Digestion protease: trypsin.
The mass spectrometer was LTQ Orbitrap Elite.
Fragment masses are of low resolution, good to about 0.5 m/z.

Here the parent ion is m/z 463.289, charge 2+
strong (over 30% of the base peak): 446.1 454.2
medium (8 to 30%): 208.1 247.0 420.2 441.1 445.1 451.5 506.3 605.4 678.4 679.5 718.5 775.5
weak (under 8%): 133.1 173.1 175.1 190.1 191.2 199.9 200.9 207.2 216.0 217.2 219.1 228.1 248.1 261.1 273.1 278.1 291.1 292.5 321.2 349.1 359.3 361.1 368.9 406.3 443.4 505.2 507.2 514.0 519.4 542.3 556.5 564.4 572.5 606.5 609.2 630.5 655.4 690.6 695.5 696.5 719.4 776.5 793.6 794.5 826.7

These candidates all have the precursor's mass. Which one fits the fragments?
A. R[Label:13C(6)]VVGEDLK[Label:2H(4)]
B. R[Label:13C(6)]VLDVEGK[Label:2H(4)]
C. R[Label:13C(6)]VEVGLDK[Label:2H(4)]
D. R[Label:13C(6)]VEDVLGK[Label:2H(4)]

Answer: D

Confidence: highly likely
Labelled peaks:
208.1  y2
321.2  y3
420.2  y4
506.3  b4
605.4  b5
718.5  b6
775.5  b7
454.2  prec-H2O^2
507.2  b4 isotope
606.5  b5 isotope
719.4  b6 isotope
776.5  b7 isotope